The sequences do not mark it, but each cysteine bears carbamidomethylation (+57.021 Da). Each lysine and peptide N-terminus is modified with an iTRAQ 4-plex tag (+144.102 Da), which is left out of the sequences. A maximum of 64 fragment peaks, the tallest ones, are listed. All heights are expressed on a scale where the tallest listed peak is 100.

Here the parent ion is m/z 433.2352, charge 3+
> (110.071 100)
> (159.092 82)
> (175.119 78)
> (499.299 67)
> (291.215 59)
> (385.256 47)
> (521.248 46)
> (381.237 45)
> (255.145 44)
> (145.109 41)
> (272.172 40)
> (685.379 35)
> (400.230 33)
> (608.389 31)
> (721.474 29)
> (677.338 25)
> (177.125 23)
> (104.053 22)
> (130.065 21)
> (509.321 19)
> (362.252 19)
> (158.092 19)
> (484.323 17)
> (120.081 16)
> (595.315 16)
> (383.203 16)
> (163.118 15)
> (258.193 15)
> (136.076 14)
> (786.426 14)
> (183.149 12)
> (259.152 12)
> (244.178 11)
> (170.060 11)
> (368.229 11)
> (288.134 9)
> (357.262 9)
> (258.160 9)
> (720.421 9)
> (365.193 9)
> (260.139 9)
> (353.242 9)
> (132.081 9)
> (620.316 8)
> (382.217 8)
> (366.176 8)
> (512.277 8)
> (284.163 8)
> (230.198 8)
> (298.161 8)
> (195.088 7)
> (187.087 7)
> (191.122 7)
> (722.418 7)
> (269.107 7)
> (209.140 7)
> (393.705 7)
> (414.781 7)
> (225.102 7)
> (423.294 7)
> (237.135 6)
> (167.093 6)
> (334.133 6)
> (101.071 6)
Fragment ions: {"101.071": "imm Q", "104.053": "imm M", "110.071": "imm H", "145.109": "whole tag", "158.092": "y1-NH3+", "159.092": "imm W", "175.119": "y1+", "191.122": "b2++", "244.178": "b1+", "255.145": "y2-NH3+", "260.139": "internal TW-CO", "269.107": "internal HM", "272.172": "y2+", "288.134": "internal TW", "298.161": "b4-H2O++", "353.242": "a2+", "381.237": "b2+", "382.217": "y3-H2O+", "383.203": "y3-NH3+", "400.230": "y3+", "499.299": "y4+", "512.277": "b3+", "595.315": "b4-H2O+", "685.379": "y5+", "786.426": "y6+"}
Match: VHMTWVQPR
Estimated probability: 99%
Mods: only the fixed ones
Elemental formula: C56[13C]3H92N17[15N]O13S
Explained intensity: 55%
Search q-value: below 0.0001
Protein match: 26S proteasome non-ATPase regulatory subunit 13 (Psmd13, Q9WVJ2)
Residues: 331-339
Observed mass: 1296.684 Da
Order not shown by the fragments: none

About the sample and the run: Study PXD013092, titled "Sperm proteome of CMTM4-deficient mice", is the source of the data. Species of origin: Mus musculus. Experimental condition: material: sperm; itraq mix: Cmtm4 knockout and wild type. Digested with trypsin. Measurements were performed with Q Exactive as the instrument.